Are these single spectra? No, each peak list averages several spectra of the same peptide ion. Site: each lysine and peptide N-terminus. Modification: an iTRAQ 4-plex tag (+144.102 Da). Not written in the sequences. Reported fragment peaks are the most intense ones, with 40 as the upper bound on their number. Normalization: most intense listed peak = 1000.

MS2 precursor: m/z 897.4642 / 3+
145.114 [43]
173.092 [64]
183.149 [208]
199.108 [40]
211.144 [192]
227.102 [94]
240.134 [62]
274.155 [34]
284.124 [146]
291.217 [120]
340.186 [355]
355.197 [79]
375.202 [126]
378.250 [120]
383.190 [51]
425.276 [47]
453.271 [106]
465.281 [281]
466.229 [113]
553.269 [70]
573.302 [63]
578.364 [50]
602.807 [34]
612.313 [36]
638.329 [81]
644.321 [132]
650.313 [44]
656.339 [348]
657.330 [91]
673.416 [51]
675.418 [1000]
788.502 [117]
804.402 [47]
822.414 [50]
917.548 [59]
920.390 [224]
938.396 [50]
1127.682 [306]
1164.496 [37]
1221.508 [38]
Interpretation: ETPTT(ph)PSPEGVTAAPLEIPISSK (75%) / ETPTTPS(ph)PEGVTAAPLEIPISSK (25%)
Taxon: Mus musculus
Fragment assignments, assuming the first:
145.114 [43] ?
173.092 [64] internal TA
183.149 [208] internal PL-CO
199.108 [40] internal TP
211.144 [192] internal PL
227.102 [94] internal PE
240.134 [62] internal AAP
274.155 [34] b1
284.124 [146] internal PEG
291.217 [120] y1
340.186 [355] internal PLE
355.197 [79] ?
375.202 [126] b2
378.250 [120] y2
383.190 [51] internal PEGV
425.276 [47] ?
453.271 [106] internal PLEI
465.281 [281] y3
466.229 [113] ?
553.269 [70] ?
573.302 [63] b4
578.364 [50] y4
602.807 [34] ?
612.313 [36] ?
638.329 [81] ?
644.321 [132] ?
650.313 [44] ?
656.339 [348] b5-H3PO4
657.330 [91] ?
673.416 [51] ?
675.418 [1000] y5
788.502 [117] y6
804.402 [47] ?
822.414 [50] ?
917.548 [59] y7
920.390 [224] b7-H2O
938.396 [50] b7
1127.682 [306] y9
1164.496 [37] b9
1221.508 [38] b10

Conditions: Source species: Mus musculus. Fragmentation by HCD.